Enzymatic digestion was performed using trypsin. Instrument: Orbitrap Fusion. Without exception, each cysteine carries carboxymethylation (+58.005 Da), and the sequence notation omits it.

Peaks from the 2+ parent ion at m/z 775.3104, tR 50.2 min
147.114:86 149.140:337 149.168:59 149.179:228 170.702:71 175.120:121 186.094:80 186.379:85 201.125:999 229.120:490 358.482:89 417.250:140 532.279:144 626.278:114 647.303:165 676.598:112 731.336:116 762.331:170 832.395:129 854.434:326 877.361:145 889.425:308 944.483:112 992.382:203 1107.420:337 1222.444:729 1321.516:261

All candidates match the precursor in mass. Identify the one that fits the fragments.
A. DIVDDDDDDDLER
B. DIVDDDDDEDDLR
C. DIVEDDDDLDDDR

Candidate A.

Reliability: high
Fragment assignments: 175.120 (y1 +R); 417.250 (y3 +LE); 532.279 (y4 +D); 647.303 (y5 +D); 762.331 (y6 +D); 877.361 (y7 +D); 992.382 (y8 +D); 1107.420 (y9 +D); 1222.444 (y10 +D); 1321.516 (y11 +V); 229.120 (b2 +DI); 201.125 (a2)